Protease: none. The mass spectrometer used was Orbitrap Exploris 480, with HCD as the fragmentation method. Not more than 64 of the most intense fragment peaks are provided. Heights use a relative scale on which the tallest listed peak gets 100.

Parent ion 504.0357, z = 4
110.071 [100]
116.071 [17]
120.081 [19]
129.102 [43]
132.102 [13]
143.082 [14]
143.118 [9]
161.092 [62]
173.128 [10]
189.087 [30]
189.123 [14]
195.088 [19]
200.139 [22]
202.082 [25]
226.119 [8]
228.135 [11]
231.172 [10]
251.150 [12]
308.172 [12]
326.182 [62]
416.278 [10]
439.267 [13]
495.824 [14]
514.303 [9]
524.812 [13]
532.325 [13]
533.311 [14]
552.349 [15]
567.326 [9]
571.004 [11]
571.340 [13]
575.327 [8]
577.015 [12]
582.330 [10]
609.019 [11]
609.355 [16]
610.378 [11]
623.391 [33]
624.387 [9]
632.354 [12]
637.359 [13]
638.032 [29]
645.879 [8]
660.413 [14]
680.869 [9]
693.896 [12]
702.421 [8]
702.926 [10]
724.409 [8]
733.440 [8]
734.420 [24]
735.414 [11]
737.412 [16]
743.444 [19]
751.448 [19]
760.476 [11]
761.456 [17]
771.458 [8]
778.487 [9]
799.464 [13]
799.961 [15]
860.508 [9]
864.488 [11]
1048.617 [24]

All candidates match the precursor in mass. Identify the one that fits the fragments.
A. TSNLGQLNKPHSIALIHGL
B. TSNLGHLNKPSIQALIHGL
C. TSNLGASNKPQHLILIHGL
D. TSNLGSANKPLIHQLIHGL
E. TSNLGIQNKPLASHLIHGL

Candidate B: TSNLGHLNKPSIQALIHGL. How many b and y ions does each candidate match? 13 for A, 17 for B, 12 for C, 12 for D and 12 for E.

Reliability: 0.99
Assigned peaks: immonium H (110.07) | y1 (132.10) | a2 (161.09) | b2 (189.09) | y2 (189.12) | int(GH) (195.09) | int(NL-CO) (200.14) | int(SN) (202.08) | int(NL) (228.14) | int(HL) (251.15) | y3-H2O (308.17) | y3 (326.18) | y4 (439.27) | y14+++ (514.30) | y10++ (524.81) | y15+++ (533.31) | y5 (552.35) | y16+++ (571.00) | y16+++ iso1 (571.34) | y6 (623.39) | y12-NH3++ (637.36) | y18+++ (638.03) | y12++ (645.88) | y13++ (702.42) | y13++ iso1 (702.93) | y7-NH3 (734.42) | y7 (751.45) | y15++ (799.46) | y15++ iso1 (799.96) | y10 (1048.62)